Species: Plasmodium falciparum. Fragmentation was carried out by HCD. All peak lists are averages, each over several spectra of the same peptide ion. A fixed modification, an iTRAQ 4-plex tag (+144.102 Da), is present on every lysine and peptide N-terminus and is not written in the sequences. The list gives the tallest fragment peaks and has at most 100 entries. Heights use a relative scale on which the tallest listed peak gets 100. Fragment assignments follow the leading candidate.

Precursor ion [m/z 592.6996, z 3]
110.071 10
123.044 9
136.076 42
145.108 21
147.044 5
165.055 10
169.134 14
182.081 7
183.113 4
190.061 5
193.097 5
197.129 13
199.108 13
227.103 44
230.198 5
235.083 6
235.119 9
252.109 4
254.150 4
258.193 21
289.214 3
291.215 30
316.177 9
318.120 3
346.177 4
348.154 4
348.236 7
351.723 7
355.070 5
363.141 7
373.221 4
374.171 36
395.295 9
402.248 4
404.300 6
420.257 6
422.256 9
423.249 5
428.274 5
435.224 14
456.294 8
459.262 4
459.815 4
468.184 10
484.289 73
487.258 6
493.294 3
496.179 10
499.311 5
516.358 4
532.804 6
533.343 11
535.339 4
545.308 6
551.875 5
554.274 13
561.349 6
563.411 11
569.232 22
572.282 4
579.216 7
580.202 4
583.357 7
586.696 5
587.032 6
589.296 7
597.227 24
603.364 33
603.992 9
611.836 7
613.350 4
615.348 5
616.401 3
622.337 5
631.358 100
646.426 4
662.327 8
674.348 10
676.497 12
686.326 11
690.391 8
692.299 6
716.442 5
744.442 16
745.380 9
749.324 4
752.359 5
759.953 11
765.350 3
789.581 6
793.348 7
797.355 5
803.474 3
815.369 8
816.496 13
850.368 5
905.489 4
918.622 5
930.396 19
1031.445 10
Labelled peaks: intact tag 145.108 | a1 230.198 | b1 258.193 | y1 291.215 | y4++ 395.295 | y5++ 459.815 | y6++ 516.358 | b4 545.308 | y7++ 551.875 | y2 563.411 | parent-H2O+++ 586.696 | parent-NH3+++ 587.032 | y8++ 616.401 | b5 674.348 | y3 676.497 | y10++ 716.442 | b6 745.380 | y11++ 759.953 | y4 789.581 | y5 918.622
Proposed peptide: LSAEEALEILKK
Confidence in the match: 99%
Molecular formula: C72[13C]9H142N17[15N]3O23 | Calculated monoisotopic mass: 1775.0770 Da | Backbone bonds with an ion: 10 of 11 | Residues whose order the peaks leave open: A3-E4